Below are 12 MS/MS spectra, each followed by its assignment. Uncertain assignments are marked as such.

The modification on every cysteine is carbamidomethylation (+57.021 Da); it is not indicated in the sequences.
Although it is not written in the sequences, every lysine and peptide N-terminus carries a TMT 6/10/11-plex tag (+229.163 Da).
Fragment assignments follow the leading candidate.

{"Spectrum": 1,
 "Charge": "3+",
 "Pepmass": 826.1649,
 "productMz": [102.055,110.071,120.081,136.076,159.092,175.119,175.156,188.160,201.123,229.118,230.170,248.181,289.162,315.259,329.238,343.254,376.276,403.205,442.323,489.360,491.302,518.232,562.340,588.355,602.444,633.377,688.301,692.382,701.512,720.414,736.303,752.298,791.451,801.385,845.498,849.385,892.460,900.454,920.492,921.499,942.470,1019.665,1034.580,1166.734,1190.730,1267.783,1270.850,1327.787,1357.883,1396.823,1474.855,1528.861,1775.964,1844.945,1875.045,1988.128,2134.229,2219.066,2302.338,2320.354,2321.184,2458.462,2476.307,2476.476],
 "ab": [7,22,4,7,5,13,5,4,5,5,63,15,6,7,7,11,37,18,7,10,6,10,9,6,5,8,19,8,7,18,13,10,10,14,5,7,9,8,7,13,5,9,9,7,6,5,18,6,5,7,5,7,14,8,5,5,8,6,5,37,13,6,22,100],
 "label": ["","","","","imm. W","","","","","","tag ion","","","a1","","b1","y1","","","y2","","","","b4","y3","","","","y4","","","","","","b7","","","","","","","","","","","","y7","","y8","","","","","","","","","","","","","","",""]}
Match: LTGSLSGWSSPKDVILK with an M+1 precursor
Confidence in the match: secure, 99%
Mods: only the fixed ones
Formula: C105[13C]12H194N23[15N]3O31
Matched intensity: 23%
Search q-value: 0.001
Order not fixed by the main ion series: T2-S4, L5-G7, W8-S9, P11-D13

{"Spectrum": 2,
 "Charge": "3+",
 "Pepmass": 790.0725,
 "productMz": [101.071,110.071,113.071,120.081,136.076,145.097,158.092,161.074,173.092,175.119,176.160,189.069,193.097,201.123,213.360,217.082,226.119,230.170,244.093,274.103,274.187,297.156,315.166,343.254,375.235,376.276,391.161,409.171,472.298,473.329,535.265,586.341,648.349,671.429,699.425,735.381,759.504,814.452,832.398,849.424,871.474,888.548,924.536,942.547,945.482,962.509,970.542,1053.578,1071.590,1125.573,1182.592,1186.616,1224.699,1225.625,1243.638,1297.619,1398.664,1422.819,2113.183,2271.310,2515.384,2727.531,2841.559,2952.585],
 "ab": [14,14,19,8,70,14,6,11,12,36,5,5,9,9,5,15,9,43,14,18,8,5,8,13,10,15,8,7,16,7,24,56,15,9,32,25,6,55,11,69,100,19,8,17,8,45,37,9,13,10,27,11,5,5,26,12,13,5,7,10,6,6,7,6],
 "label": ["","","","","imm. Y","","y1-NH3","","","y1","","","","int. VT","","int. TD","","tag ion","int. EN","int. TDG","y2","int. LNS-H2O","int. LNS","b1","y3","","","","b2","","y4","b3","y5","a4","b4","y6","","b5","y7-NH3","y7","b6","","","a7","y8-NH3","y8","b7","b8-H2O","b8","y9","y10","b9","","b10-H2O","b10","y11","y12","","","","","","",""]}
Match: LENIN(+0.98)GVTDGYLNSLCTVR
Confidence in the match: secure, 99%
Mods: deamidation on N5
Formula: C98[13C]4H167N26[15N]O35S
Matched intensity: 78%
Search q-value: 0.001
Order not fixed by the main ion series: none

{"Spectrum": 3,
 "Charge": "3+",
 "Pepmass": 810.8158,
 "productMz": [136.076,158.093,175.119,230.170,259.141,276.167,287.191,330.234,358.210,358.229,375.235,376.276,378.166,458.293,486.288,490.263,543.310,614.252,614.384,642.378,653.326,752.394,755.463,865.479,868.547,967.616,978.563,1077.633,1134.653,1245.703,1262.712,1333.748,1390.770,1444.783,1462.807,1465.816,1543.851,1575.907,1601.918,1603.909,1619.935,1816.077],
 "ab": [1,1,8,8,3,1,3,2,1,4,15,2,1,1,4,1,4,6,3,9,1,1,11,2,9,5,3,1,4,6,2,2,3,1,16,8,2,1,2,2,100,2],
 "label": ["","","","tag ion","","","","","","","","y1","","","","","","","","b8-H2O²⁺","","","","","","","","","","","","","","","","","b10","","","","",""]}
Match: EQGKTGELNQLLNAVK with an M+1 precursor
Confidence in the match: uncertain, 60%
Not ruled out: TVQVIVQARLGEKICTR with an M+1 precursor [outside chance, 10%]
The fragments do not clearly separate these candidates.

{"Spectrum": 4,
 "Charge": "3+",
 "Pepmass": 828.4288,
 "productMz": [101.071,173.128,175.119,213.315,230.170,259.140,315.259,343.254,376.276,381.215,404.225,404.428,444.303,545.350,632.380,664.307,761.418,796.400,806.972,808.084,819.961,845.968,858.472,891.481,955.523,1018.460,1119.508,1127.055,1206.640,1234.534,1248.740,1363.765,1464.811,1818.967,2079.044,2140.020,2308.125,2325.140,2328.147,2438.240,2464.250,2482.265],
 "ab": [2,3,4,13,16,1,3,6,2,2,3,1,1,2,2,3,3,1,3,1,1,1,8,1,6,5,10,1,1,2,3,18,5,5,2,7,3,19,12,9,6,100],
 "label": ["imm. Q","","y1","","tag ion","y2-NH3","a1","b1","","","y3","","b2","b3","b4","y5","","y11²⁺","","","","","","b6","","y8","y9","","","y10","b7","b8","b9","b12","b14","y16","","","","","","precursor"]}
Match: ITTSMQKDTPQEMEQTR with an M+1 precursor
Confidence in the match: secure, 99%
Mods: only the fixed ones
Formula: C97[13C]8H178N26[15N]2O36S2
Matched intensity: 68%
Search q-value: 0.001
Order not fixed by the main ion series: M5-Q6, P10-E12, M13-E14, Q15-T16

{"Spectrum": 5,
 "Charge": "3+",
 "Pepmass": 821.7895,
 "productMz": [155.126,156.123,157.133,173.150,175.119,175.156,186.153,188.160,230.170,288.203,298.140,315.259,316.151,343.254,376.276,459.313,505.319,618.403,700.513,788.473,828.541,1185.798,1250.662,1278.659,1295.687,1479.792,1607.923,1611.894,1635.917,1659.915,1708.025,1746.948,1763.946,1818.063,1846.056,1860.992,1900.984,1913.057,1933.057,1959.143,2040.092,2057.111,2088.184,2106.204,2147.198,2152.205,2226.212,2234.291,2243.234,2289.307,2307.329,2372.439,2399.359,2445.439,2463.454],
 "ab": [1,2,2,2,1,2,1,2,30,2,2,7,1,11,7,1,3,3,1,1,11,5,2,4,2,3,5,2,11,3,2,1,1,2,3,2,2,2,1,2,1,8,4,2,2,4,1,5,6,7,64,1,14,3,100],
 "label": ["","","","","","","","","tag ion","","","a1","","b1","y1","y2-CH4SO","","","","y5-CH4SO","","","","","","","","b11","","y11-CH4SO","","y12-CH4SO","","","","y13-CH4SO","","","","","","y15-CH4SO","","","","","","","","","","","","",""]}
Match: LPVNSPMNKGDTEVM(+15.99)K
Confidence in the match: outside chance, 35%

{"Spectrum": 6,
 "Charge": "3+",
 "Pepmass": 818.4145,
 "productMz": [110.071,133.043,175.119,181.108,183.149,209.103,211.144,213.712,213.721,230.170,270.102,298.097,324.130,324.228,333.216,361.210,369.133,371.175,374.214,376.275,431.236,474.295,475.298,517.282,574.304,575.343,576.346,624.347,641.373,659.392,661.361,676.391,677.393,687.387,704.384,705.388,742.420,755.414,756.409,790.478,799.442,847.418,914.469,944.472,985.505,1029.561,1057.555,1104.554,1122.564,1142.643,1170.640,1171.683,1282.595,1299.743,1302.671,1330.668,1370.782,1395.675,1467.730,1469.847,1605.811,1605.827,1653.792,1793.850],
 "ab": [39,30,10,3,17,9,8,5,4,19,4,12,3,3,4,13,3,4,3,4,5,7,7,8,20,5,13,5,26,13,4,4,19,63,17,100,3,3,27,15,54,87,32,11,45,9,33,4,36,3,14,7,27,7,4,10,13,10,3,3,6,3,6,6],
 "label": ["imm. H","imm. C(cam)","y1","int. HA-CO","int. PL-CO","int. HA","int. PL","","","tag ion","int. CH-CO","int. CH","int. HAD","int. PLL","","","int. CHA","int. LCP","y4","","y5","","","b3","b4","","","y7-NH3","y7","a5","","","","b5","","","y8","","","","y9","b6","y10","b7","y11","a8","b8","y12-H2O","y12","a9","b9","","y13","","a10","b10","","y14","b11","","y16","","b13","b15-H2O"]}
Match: GTEGLCPLLCHADGTPLGAGAR with an M+1 precursor
Confidence in the match: secure, 99%
Mods: only the fixed ones
Formula: C100[13C]4H171N30[15N]O33S2
Matched intensity: 72%
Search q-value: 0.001
Order not fixed by the main ion series: G1-E3, P16-L17, A19-A21

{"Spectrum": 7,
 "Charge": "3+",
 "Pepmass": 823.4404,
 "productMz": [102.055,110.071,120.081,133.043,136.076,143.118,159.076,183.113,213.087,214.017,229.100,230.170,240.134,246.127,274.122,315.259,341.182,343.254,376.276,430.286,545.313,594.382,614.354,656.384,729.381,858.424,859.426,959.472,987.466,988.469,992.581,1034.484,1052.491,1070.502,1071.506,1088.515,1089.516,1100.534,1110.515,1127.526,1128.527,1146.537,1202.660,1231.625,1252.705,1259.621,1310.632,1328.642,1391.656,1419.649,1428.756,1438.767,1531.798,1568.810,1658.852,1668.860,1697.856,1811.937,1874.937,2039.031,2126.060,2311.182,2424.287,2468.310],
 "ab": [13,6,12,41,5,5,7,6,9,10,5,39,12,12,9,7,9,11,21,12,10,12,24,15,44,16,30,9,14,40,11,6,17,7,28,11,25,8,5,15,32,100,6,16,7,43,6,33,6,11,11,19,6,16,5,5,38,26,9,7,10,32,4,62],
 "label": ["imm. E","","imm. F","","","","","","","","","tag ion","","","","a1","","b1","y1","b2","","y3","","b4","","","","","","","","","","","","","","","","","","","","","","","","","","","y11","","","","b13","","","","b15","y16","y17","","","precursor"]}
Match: LSPEPWTPETGLVTDAFK and a sodium ion in place of a proton (+21.982 Da), position not fixed by the fragments
Confidence in the match: uncertain, 40%

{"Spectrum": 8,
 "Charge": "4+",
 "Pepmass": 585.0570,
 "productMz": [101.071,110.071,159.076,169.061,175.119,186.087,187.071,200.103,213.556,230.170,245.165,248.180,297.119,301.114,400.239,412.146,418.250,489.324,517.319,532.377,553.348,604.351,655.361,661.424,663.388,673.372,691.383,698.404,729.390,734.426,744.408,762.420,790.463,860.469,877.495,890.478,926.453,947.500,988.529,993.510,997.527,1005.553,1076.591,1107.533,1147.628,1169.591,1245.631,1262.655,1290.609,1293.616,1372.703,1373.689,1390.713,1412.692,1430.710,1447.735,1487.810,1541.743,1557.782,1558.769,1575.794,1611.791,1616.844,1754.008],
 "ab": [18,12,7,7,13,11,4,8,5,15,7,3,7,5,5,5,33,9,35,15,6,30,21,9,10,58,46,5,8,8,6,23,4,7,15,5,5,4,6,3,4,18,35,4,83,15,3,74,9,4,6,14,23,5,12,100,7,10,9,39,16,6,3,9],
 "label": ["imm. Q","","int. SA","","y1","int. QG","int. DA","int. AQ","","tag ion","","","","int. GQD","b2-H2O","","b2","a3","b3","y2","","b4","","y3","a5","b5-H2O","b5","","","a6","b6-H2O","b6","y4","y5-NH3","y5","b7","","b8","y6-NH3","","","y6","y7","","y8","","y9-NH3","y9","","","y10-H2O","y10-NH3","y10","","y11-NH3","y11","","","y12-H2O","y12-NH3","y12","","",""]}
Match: TSVSSAQGQDAAQSEEKR
Confidence in the match: secure, 99%
Mods: only the fixed ones
Formula: C89[13C]8H163N27[15N]2O37
Matched intensity: 83%
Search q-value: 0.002
Termini: one end was not made by the enzyme
Order not fixed by the main ion series: T1-S2

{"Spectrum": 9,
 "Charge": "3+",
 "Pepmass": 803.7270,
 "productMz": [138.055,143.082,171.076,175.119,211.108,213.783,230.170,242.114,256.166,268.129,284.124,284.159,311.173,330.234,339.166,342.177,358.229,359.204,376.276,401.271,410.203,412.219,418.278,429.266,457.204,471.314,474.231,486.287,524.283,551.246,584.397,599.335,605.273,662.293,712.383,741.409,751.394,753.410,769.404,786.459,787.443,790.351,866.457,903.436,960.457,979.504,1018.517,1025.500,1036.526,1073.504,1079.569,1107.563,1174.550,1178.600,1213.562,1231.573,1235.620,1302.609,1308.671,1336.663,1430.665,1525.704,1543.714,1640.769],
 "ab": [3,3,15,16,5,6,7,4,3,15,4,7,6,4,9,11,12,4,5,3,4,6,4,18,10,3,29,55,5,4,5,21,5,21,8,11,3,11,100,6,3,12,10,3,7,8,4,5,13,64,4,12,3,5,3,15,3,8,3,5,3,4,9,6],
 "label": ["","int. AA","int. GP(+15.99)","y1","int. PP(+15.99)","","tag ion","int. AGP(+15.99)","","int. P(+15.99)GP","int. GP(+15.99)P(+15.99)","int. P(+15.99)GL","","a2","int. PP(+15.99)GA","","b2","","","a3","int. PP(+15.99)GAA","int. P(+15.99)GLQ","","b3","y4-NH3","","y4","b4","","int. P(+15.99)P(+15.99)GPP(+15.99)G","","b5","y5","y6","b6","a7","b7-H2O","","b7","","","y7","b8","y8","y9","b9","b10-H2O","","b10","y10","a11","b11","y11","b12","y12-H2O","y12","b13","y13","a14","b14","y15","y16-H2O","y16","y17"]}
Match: GAAGP(+15.99)P(+15.99)GPP(+15.99)GAAGTP(+15.99)GLQGMP(+15.99)GER
Confidence in the match: favoured, 75%

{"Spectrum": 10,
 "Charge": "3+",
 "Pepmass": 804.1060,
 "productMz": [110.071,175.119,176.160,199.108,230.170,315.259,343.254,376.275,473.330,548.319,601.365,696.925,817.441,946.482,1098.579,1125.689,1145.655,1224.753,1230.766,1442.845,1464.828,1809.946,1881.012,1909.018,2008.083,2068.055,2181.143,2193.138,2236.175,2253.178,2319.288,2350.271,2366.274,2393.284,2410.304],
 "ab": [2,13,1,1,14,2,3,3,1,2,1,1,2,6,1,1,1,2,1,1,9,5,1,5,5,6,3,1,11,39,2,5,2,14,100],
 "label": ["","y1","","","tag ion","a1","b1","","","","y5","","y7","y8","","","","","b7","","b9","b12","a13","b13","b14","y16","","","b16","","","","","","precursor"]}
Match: ITAVCKVPDESEVVVER with a sodium ion in place of a proton (+21.982 Da); the site is not settled
Confidence in the match: probable, 90%

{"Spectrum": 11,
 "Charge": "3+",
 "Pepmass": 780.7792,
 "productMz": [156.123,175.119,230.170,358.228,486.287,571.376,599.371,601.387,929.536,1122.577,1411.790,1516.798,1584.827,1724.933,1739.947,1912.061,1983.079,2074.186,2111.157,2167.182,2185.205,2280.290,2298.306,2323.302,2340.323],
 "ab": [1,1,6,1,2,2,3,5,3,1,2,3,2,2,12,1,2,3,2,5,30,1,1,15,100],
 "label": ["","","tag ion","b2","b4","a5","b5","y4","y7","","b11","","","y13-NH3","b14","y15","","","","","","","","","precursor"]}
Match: GAAGLP(+15.99)GP(+15.99)KGDRGDAGPK
Confidence in the match: outside chance, 35%

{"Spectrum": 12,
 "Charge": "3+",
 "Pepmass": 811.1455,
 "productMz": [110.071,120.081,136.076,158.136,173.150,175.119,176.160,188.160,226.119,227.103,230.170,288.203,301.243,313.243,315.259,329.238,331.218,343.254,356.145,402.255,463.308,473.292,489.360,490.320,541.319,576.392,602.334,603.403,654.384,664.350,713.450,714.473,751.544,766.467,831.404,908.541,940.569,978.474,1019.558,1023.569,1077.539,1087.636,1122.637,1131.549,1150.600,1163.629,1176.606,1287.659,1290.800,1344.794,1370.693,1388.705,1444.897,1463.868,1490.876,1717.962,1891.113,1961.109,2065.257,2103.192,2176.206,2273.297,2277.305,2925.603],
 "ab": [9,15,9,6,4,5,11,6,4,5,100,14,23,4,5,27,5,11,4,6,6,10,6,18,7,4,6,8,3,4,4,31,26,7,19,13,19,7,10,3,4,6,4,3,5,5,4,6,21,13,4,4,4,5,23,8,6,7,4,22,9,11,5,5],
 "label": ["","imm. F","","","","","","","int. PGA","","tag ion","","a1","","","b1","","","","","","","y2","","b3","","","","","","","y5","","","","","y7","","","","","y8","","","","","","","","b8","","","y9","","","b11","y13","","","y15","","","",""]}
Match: VPDQ(+0.98)GFIKFPEPGAIK
Confidence in the match: favoured, 80%

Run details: The sample was taken from Homo sapiens. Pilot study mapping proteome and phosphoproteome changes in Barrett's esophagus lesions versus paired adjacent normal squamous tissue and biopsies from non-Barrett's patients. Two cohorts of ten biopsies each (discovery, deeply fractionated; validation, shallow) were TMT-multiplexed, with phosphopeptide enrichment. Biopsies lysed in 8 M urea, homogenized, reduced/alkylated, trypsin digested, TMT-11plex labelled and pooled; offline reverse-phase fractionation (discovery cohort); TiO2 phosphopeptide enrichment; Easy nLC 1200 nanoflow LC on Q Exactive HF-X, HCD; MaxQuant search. Protease: trypsin. Instrument for these spectra: Q Exactive HF-X. The software merged each recognised isotope cluster into one peak at charge 1.